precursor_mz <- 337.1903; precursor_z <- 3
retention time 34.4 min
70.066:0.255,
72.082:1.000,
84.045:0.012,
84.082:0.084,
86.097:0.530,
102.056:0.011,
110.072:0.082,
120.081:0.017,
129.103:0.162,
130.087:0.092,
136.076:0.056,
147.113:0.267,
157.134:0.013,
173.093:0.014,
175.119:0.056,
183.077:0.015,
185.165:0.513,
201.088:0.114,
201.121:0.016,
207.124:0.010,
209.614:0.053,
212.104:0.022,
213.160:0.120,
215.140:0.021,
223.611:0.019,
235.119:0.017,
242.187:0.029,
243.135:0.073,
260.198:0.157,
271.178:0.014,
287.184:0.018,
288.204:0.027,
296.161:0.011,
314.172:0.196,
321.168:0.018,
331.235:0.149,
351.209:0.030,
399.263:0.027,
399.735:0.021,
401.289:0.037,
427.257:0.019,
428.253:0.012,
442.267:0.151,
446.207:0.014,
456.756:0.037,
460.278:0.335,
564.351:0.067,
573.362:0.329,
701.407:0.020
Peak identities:
175.12: y1 +R
288.20: y2 +L
401.29: y3 +I
564.35: y4 +Y
701.41: y5 +H
351.21: y5++
399.74: y6++ +P
456.76: y8++ +GG
212.10: b3 +PGG
223.61: b5++ +PH
271.18: y2-NH3
70.07: P immonium
86.10: L/I immonium
110.07: H immonium
136.08: Y immonium
Assignment: PGGPHYILR, probability 99%
Mods: none; Chemical formula: C47H72N14O11; Precursor error: -1.4 ppm; Backbone bonds with an ion: 7 of 8; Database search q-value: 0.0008; Order not shown by the fragments: none

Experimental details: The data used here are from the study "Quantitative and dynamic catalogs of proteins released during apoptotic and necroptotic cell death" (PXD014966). The specimen is from Homo sapiens. The study maps proteins released by human myeloid cells undergoing TNF-induced apoptosis or necroptosis using label-free proteomics in time-course experiments. These runs are total proteomes of cells treated with vehicle, a caspase inhibitor, or TNF plus a SMAC mimetic for 1 to 7 hours. Conditions of this sample: time: 3 h; method: label-free. The digestion used trypsin. The method of fragmentation was HCD.